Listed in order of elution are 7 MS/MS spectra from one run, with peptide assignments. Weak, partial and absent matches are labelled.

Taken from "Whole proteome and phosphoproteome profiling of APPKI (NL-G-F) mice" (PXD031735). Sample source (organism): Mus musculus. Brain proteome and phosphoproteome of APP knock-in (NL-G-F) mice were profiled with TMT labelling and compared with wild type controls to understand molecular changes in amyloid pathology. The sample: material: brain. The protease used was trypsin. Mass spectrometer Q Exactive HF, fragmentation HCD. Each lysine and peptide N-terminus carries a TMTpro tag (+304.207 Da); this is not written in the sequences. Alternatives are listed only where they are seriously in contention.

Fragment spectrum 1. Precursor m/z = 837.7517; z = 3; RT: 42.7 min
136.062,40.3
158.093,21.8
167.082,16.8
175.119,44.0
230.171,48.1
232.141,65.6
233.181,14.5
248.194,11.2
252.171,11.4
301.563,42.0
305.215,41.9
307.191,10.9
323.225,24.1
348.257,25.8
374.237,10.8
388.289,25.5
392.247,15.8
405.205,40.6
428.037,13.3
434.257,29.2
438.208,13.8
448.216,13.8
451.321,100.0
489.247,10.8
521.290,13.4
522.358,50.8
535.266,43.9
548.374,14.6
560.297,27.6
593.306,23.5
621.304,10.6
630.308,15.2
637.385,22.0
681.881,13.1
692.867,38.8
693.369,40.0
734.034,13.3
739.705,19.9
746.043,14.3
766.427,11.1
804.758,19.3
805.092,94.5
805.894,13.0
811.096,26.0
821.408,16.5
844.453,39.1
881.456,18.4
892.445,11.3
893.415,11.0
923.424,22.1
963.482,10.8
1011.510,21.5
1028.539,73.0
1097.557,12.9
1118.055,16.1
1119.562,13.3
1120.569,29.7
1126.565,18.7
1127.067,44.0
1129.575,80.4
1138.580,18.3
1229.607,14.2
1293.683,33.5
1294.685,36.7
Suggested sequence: SGGGSGGGAARPVS(+79.97)PSPSVLSEGR picked at isotope +1
Estimated confidence: 0.90
Intensity explained: 39%; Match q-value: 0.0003
Fragment ions:
p-H3PO4^3+ 13C: 805.092
y10: 1028.539
y2: 232.141
y1: 175.119
whole tag: 305.215
b14-H3PO4^2+ 13C: 693.369
y8: 844.453
b14-H3PO4^2+: 692.867
y13-H3PO4 13C: 1294.685
y13-H3PO4: 1293.683
b11^2+: 560.297
y1-NH3: 158.093
y10-NH3: 1011.510
p-H3PO4^3+: 804.758
b8: 821.408
b1: 392.247
y4: 448.216
y11-H3PO4: 1097.557
b9: 892.445
b10: 963.482

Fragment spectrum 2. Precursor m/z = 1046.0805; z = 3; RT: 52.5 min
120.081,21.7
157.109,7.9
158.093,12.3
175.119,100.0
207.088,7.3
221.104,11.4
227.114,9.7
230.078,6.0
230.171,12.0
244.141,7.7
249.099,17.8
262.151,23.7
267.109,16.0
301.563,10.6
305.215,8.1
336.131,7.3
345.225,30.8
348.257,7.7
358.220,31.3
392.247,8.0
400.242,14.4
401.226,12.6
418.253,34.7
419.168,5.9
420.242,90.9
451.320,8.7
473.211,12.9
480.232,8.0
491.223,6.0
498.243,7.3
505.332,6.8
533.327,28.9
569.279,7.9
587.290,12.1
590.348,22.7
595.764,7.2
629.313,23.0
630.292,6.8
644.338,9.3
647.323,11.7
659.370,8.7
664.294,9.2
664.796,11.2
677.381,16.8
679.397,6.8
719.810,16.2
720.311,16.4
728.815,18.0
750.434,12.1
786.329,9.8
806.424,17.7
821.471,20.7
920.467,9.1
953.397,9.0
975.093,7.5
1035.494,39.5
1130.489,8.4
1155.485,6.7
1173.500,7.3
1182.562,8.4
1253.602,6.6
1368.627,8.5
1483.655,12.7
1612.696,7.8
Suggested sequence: DIGSENDFADDEHS(+79.97)T(+79.97)FEDNDSRR picked at isotope +1
Estimated confidence: 0.98
Intensity explained: 61%; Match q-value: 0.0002
Fragment ions:
y1: 175.119
b1: 420.242
b7: 1035.494
y3: 418.253
b2: 533.327
y5-H2O: 629.313
b3: 590.348
imm(F): 120.081
internal EH-H2O: 249.099
b5: 806.424
b4: 677.381
internal EH: 267.109
y3-H2O: 400.242
internal NDSR: 473.211
b11: 1483.655
y3-NH3: 401.226
y1-NH3: 158.093
y5: 647.323
b6: 920.467
b4-H2O: 659.370
b10: 1368.627
b8: 1182.562
whole tag: 305.215
a1: 392.247
y1-H2O: 157.109
b12: 1612.696
internal SR: 244.141
a2: 505.332
y5-NH3: 630.292
b9: 1253.602
internal ND: 230.078

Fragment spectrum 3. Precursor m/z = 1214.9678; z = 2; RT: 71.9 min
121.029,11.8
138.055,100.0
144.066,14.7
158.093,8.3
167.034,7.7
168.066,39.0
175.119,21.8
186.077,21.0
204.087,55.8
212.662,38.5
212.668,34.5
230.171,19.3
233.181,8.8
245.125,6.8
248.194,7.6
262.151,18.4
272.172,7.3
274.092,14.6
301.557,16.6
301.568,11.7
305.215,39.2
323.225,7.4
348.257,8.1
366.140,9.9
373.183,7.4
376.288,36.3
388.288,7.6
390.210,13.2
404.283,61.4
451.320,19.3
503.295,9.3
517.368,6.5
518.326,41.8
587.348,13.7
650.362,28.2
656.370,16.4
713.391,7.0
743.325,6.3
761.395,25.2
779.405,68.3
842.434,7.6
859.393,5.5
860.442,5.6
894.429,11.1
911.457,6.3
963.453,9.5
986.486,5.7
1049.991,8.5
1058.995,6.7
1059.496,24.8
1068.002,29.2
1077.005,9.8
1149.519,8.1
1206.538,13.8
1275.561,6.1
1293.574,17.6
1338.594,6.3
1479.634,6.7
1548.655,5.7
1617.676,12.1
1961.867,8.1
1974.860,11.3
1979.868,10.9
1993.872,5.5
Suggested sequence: VNS(+79.97)S(+79.97)GESGGES(+79.97)DEFLQSR
Estimated confidence: 0.90
Next best: VNS(+79.97)SGES(+79.97)GGES(+79.97)DEFLQSR [0.05]
Intensity explained: 41%
Fragment ions for the leading candidate:
y6: 779.405
b1: 404.283
b2: 518.326
whole tag: 305.215
a1: 376.288
y5: 650.362
y6-H2O: 761.395
y1: 175.119
y2: 262.151
y12-H3PO4: 1293.574
y11-H3PO4: 1206.538
b3-H3PO4: 587.348
y3: 390.210
y7: 894.429
y8-H3PO4: 963.453
y4: 503.295
y1-NH3: 158.093
y10-H3PO4: 1149.519
y3-NH3: 373.183
y2-NH3: 245.125
y14-H3PO4: 1479.634

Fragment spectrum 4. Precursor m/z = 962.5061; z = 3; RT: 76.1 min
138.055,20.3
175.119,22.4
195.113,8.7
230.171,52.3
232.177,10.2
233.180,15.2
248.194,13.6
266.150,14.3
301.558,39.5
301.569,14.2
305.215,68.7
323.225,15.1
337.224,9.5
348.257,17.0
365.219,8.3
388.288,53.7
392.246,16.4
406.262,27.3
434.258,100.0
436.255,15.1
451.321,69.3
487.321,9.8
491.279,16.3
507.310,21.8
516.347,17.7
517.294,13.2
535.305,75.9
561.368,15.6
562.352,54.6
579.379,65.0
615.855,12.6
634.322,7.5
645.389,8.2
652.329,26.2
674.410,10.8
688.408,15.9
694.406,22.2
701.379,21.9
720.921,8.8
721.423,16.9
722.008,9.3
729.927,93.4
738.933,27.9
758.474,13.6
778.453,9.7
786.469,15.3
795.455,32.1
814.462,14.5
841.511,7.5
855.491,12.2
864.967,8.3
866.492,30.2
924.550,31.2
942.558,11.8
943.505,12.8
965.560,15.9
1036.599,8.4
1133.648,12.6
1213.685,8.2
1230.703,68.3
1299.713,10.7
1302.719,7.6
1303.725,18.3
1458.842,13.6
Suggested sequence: ETPS(+79.97)IEKT(+79.97)PPAVATDQK picked at isotope +1
Estimated confidence: 0.95
Intensity explained: 54%; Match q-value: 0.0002
Fragment ions:
b1: 434.258
b2: 535.305
y1: 451.321
whole tag: 305.215
y9: 1230.703
y2: 579.379
y2-NH3: 562.352
y4: 795.455
y5: 866.492
a1: 406.262
y3: 694.406
b4-H3PO4: 701.379
a2: 507.310
y6: 965.560
b7-H3PO4^2+: 688.408
y2-H2O: 561.368
internal PPAVA: 436.255
b5-H3PO4: 814.462
internal PPA: 266.150
b2-H2O: 517.294
b6-H3PO4: 943.505
y9^2+: 615.855
y8: 1133.648
internal PP: 195.113
y7: 1036.599
internal PPAV: 365.219
y9-NH3: 1213.685

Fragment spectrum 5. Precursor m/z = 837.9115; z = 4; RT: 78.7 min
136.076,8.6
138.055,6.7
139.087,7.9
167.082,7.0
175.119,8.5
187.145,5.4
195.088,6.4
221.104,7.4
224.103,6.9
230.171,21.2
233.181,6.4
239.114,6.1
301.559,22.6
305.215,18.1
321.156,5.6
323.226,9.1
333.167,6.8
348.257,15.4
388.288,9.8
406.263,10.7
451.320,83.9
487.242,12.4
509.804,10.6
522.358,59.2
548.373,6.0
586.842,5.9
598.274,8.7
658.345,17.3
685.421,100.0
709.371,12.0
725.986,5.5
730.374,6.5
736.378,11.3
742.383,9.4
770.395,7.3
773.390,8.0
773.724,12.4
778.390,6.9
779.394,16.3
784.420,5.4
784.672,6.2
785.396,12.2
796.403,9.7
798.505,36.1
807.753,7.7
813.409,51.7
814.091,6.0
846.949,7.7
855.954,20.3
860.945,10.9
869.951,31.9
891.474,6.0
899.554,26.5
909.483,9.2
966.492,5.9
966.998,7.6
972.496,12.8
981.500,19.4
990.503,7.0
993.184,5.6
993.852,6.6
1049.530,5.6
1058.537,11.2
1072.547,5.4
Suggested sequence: TSSESIYSRPGSS(+79.97)IPGS(+79.97)PGHTIYAK picked at isotope +1
Estimated confidence: 0.75
Next best: TSSESIYSRPGS(+79.97)SIPGS(+79.97)PGHTIYAK picked at isotope +1 [0.15]; TSSESIYSRPGSS(+79.97)IPGSPGHT(+79.97)IYAK picked at isotope +1 [0.05]
Fragment ions for the leading candidate:
y3: 685.421
y1: 451.320
y2: 522.358
b13-H3PO4^2+: 813.409
y4: 798.505
b14-H3PO4^2+: 869.951
y5: 899.554
whole tag: 305.215
b9^2+: 658.345
b5-H2O 13C: 779.394
b4: 709.371
b1: 406.263
y6-H2O^2+: 509.804
b5: 796.403
b6: 909.483
imm(Y): 136.076
internal HT-H2O: 221.104
b5-H2O: 778.390
internal GH: 195.088
internal HT: 239.114
b6-H2O: 891.474
y8-H2O^2+: 586.842
b7: 1072.547

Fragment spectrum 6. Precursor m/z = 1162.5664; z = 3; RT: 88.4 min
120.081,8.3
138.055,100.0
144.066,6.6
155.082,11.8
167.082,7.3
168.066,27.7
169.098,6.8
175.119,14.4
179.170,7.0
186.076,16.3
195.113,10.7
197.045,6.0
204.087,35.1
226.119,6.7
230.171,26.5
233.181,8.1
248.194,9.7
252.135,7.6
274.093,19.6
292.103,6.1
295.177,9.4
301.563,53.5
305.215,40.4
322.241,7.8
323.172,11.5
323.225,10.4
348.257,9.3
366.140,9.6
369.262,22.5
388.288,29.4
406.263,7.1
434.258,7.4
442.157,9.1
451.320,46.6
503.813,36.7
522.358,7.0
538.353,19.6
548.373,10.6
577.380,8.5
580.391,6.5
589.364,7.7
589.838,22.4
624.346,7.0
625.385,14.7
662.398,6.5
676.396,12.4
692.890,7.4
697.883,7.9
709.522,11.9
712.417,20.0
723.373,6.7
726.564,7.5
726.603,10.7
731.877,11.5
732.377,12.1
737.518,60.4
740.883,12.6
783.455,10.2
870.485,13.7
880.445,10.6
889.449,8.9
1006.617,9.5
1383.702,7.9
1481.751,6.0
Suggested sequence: KPGDGDS(+79.97)FYSDFPPGGSTNSASSSK picked at isotope +1
Estimated confidence: 0.98
Intensity explained: 42%
Fragment ions:
b1: 737.518
y1: 451.320
whole tag: 305.215
b4^2+: 503.813
b1^2+: 369.262
b6^2+: 589.838
y4: 712.417
y2: 538.353
y3: 625.385
y6: 870.485
y13^2+: 740.883
y13-H2O^2+ 13C: 732.377
a1: 709.522
y13-H2O^2+: 731.877
b11-H3PO4^2+: 880.445
y5: 783.455
b4: 1006.617
internal PGDGD: 442.157
imm(F): 120.081
b8-H3PO4^2+: 697.883
y12: 1383.702
internal PPG: 252.135
b7-H3PO4^2+: 624.346

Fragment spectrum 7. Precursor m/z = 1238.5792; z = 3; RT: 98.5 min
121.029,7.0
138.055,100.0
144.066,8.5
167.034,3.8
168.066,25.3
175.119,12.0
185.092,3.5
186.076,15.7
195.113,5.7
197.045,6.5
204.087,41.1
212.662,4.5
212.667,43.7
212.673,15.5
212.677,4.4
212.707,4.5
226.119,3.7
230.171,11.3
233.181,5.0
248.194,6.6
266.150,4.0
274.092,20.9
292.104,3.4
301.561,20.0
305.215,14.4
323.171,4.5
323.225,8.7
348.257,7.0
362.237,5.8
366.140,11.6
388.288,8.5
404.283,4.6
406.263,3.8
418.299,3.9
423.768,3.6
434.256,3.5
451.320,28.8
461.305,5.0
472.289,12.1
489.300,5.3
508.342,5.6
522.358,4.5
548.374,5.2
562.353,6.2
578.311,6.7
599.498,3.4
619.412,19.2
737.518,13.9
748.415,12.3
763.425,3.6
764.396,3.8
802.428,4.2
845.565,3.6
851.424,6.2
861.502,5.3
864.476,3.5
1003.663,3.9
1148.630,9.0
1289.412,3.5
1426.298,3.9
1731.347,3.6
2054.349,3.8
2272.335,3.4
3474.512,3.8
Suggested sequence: GVTSNTS(+79.97)DSES(+79.97)SSKGQEDAILSYEPVTR picked at isotope +1
Estimated confidence: 0.15
Next best: GVTSNTS(+79.97)DSESSS(+79.97)KGQEDAILSYEPVTR picked at isotope +1 [0.15]; GVTSNTS(+79.97)DSESS(+79.97)SKGQEDAILSYEPVTR picked at isotope +1 [0.15]; GVTSNTS(+79.97)DS(+79.97)ESSSKGQEDAILSYEPVTR picked at isotope +1 [0.15]
Fragment ions for the leading candidate:
whole tag: 305.215
y4: 472.289
y1: 175.119
y10: 1148.630
b3: 562.353
y7: 851.424
b1: 362.237
b2: 461.305
y6: 764.396
b5: 763.425
b6: 864.476